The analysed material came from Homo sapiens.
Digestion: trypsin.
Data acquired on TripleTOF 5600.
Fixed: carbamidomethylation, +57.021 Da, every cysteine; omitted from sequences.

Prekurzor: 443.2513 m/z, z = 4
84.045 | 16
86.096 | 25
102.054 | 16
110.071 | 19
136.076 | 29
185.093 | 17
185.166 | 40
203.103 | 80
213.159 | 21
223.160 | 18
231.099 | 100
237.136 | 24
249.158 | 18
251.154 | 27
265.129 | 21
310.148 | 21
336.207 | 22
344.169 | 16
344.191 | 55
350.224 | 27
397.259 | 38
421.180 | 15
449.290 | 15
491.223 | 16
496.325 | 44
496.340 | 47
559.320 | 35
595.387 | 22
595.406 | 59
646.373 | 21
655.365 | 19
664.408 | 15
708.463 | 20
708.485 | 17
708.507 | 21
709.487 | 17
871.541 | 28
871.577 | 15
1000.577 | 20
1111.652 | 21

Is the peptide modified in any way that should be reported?
The answer is no.

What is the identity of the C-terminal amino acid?
That is lysine (K).

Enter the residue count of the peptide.
The peptide has 15 residues.

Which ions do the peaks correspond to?
y3+ = 397.259, y4+ = 496.325, y5+ = 595.387, y6+ = 708.485, y7+ = 871.541, y8+ = 1000.577, b2+ = 231.099, y11-H2O++ = 655.365, a2+ = 203.103, int LVVH = 449.290, imm(E-H2O) = 84.045, imm(L/I) = 86.096, imm(E) = 102.054, imm(H) = 110.071, imm(Y) = 136.076

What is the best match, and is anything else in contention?
TELVEPTEYLVVHLK
Assignment confidence: very high

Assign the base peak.
m/z 231.099 is due to b2+, that is, the first 2 residues (TE), charge 1+.

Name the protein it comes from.
Aminopeptidase N (ANPEP, P15144), residues 153 to 167.

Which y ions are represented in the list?
y3, y4, y5, y6, y7 and y8.